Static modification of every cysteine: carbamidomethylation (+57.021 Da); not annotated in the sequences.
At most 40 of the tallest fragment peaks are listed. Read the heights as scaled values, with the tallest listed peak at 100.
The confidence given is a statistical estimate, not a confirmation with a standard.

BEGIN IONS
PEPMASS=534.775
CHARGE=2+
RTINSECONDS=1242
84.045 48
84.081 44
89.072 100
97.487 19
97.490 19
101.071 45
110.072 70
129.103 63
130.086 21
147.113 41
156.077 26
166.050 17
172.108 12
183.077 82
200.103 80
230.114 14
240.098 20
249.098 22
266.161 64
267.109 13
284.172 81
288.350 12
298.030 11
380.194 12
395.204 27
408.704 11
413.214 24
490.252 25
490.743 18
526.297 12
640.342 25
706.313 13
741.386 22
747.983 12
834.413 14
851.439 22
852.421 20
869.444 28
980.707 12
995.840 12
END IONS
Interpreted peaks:
m/z 147.113: y1
m/z 284.172: y2
m/z 413.214: y3
m/z 526.297: y4
m/z 640.342: y5
m/z 741.386: y6
m/z 869.444: y7
m/z 200.103: b2
m/z 129.103: y1-H2O
m/z 130.086: y1-NH3
m/z 266.161: y2-H2O
m/z 395.204: y3-H2O
m/z 851.439: y7-H2O
m/z 852.421: y7-NH3
m/z 490.252: y8-H2O^2
m/z 490.743: y8-NH3^2
m/z 183.077: b2-NH3
m/z 172.108: a2
m/z 230.114: int QT
m/z 249.098: int EH-H2O
m/z 267.109: int EH
m/z 380.194: int IEH
m/z 84.045: Imm-E-H2O
m/z 84.081: Imm-K-NH3
m/z 101.071: Imm-Q
m/z 110.072: Imm-H
Best hit: AQQTNIEHK (prob. 0.99)
Calculated mass: 1067.5360 Da; Intensity explained: 76%; Bonds covered: 7 of 8; Stretches of unproven order: A1-Q2

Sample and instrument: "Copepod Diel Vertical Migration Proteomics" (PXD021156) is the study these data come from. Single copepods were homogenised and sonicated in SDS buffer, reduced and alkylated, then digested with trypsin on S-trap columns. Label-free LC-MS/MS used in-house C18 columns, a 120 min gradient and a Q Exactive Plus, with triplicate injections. The sample: organism: Pleuromamma xiphias; material: whole body (single copepod); setting: open ocean, subtropical Atlantic, plankton tow. The digesting enzyme was trypsin. Fragmentation used: HCD.